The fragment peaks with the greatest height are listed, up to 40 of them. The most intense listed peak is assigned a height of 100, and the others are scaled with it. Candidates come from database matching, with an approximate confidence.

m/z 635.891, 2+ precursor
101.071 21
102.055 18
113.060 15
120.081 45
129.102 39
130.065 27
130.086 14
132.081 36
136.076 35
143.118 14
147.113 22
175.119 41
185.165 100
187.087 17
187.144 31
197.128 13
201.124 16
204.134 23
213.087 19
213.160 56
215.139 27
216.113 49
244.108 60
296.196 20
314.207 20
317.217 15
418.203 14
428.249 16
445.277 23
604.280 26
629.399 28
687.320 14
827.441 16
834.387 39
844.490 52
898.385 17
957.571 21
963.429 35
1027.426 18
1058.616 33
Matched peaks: imm. Q 101.071, y1-H2O+ 129.102, y1-NH3+ 130.086, y1+ 147.113, a2+ 185.165, y2+ 204.134, b2+ 213.160, b3-H2O+ 296.196, b3+ 314.207, y3+ 317.217, y4-NH3+ 428.249, y4+ 445.277, y6+ 629.399, y8+ 844.490, y9+ 957.571, y10+ 1058.616
First choice: VLTLSQAIQLGK
ID confidence: 99%
Molecular formula: C57H103N15O17
Cleavages seen: 8 of 11
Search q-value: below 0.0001
Protein: Microtubule-actin cross-linking factor 1, isoforms 1/2/3/4/5 (MACF1, Q9UPN3)
Residues: 2668-2679
Observed mass: 1269.767 Da
Order not fixed by the main ion series: V1-L2, S5-Q6, A7-I8

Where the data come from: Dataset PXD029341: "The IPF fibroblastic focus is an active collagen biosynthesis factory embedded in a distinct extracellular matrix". The sample originates from Homo sapiens. Sample conditions: material: lung tissue, laser capture microdissected; clinical group: non-fibrotic control. Enzyme: trypsin. Instrument = Q Exactive HF; fragmentation = HCD.